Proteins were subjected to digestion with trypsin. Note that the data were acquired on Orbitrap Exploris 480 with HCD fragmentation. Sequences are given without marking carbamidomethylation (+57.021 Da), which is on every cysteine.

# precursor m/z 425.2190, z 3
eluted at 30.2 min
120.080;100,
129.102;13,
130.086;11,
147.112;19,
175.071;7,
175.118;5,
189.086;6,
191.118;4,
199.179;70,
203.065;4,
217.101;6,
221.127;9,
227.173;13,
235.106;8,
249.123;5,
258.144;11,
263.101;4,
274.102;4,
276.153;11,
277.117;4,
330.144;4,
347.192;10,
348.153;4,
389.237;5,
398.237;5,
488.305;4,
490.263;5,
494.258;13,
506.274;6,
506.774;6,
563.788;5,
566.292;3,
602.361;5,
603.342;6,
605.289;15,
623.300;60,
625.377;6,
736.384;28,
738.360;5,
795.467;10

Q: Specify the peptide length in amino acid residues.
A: Number of residues: 11.

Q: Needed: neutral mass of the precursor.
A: By the relation M = (m/z − 1.00728) × 3, M is 1272.635 Da.

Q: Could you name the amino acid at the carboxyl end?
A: Lysine, i.e. K.

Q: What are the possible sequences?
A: FDSEGLHVIEK
Assignment confidence: near certain, 99%

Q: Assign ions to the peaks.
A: y1 147.112, y2 276.153, y3 389.237, y4 488.305, y7 795.467, y7^2 398.237, y9^2 506.274, y10^2 563.788, b2 263.101, y1-H2O 129.102, y1-NH3 130.086, y2-H2O 258.144, a2 235.106, int(SEG) 274.102, imm F 120.080, y9^2 M+1 506.774

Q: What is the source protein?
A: Elongator complex protein 2 (elpc-2, Q9NEW7), residues 728 to 738.